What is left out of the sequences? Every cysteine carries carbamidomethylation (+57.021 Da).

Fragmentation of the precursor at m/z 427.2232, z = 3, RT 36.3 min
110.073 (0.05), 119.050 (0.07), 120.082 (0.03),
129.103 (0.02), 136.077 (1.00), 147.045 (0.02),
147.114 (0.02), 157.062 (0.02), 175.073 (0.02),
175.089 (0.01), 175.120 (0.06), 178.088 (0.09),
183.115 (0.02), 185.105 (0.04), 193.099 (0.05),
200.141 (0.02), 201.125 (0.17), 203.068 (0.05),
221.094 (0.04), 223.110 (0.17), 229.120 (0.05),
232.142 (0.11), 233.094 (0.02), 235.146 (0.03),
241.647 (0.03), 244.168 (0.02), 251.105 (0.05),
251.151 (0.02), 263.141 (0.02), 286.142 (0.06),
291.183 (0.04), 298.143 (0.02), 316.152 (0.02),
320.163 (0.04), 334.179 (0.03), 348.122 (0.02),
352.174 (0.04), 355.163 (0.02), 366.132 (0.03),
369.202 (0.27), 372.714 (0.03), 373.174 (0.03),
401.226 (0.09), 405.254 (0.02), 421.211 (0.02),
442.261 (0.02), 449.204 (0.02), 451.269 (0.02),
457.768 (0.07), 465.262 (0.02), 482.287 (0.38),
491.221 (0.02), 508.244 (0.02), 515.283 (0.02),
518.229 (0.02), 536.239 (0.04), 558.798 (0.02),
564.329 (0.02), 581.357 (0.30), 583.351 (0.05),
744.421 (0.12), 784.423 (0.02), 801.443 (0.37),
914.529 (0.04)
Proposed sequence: YSDLGYVIHGR (firm, 99%)
Modified residues: none
Molecular formula: C58H86N16O17
Mass error: +9.4 ppm
Bond coverage: 10 of 10
Protein: Ectonucleotide pyrophosphatase/phosphodiesterase family member 7 (ENPP7, Q6UWV6)
Protein's organism: Homo sapiens
Fragment matches: [(110.073, "immonium H"), (136.077, "immonium Y"), (175.073, "internal SD-CO"), (175.120, "y1"), (185.105, "y3++"), (193.099, "internal GY-CO"), (201.125, "internal DL-CO"), (203.068, "internal SD"), (221.094, "internal GY"), (223.110, "a2"), (229.120, "internal DL"), (232.142, "y2"), (233.094, "b2-H2O"), (235.146, "internal YV-CO"), (241.647, "y4++"), (251.105, "b2"), (251.151, "internal IH"), (263.141, "internal YV"), (286.142, "internal DLG"), (291.183, "y5++"), (298.143, "internal SDL-H2O"), (316.152, "internal SDL"), (320.163, "internal GYV"), (334.179, "internal LGY"), (348.122, "b3-H2O"), (352.174, "y3-NH3"), (366.132, "b3"), (369.202, "y3"), (372.714, "y6++"), (373.174, "internal SDLG"), (401.226, "y7++"), (449.204, "internal DLGY"), (457.768, "y8++"), (465.262, "y4-NH3"), (482.287, "y4"), (508.244, "a5"), (515.283, "y9++"), (518.229, "b5-H2O"), (536.239, "b5"), (558.798, "y10++"), (564.329, "y5-NH3"), (581.357, "y5"), (744.421, "y6"), (784.423, "y7-NH3"), (801.443, "y7"), (914.529, "y8")]

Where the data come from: Species of origin: Homo sapiens. Fragmentation mode: HCD.